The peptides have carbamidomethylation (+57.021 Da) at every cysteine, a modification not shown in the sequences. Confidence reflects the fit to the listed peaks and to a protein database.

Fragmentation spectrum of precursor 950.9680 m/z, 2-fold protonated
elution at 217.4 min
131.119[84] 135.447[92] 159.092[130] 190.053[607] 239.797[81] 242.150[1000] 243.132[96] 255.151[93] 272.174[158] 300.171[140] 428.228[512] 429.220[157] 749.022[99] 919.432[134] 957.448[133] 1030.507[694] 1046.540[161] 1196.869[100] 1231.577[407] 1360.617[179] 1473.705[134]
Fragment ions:
- 1030.51: y9
- 1231.58: y11
- 1360.62: y12
- 1473.71: y13
- 242.15: b2
- 428.23: b3
- 243.13: int(LE)
- 272.17: int(WL-CO)
- 300.17: int(WL)
- 159.09: imm(W)
Interpretation: IQWLESNPNAETEELK
Posterior probability: 0.90
Monoisotopic mass: 1899.9214 Da
Precursor mass error: +0.0 ppm
Matched intensity: 66%
Cleavages seen: 5 of 15
Source protein: Endoplasmic reticulum chaperone BIP (TRIADDRAFT_63625, B3RNC0)
Residues: 603-618
Measured neutral mass: 1899.921 Da
Residues the ladder does not order: I1-Q2, S6-N7, P8-K16

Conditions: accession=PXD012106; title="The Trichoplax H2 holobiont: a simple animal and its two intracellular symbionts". Taxonomy: Trichoplax sp. H2. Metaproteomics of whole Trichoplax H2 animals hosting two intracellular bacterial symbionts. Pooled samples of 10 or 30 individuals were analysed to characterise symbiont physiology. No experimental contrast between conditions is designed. Experimental condition: material: whole animals. The protein sample was treated with trypsin for digestion. The instrument was Q Exactive, and the fragmentation method was HCD.